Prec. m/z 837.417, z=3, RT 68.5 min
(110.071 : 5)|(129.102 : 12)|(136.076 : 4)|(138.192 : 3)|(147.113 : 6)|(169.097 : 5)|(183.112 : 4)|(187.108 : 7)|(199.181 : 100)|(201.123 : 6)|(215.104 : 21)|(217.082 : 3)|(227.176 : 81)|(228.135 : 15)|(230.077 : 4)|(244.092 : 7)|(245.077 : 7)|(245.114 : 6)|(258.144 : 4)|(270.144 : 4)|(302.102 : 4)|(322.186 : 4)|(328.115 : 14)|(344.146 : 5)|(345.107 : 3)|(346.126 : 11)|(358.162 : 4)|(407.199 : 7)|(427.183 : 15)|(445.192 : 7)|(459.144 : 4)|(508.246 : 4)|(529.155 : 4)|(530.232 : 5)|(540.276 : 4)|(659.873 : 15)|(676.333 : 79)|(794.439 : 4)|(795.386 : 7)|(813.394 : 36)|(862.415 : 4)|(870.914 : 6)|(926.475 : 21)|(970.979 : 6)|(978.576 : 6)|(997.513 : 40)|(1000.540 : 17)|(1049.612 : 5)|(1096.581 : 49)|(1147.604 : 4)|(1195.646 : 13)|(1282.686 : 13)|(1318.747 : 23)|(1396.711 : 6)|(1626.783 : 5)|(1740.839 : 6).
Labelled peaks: immonium H = 110.071, y1-H2O = 129.102, y1 = 147.113, int. PA = 169.097, int. TV-H2O = 183.112, int. SV = 187.108, a2 = 199.181, int. TV = 201.123, int. VD = 215.104, int. DE-CO = 217.082, b2 = 227.176, int. ND = 230.077, int. DE = 245.077, y2-H2O = 258.144, int. PAT = 270.144, int. ALH = 322.186, int. DET-H2O = 328.115, int. VDE = 344.146, int. NDD = 345.107, int. DET = 346.126, y3 = 407.199, int. VDET = 445.192, int. NDDN = 459.144, y4 = 508.246, int. PATME = 530.232, y10-NH3++ = 540.276, y6 = 676.333, y7-H2O = 795.386, y7 = 813.394, y16++ = 870.914, y8 = 926.475, y18++ = 970.979, y9 = 997.513, y10 = 1096.581, y11 = 1195.646, y12 = 1282.686, y13 = 1396.711, y15 = 1626.783, y16 = 1740.839
Proposed peptides:
1. LIVDETVNDDNSVVALHPATMEK, probability 0.99
Mods: none | Molecular formula: C107H176N28O39S | Monoisotopic mass: 2509.2370 Da | Intensity explained: 82% | Source protein: Cell division cycle protein 48 homolog (LOC101265798, A0A3Q7J082) | Neutral mass: 2509.229 Da | Order taken from the database: V3-E5, T6-V7, P18-A19, M21-E22

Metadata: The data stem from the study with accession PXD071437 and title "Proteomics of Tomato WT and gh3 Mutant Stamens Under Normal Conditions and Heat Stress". The sample was obtained from Solanum lycopersicum. Conditions of this sample: strain: Micro-Tom; material: stamens from 10 mm floral buds. The peptides come from proteins digested with trypsin. Spectrometer: Q Exactive.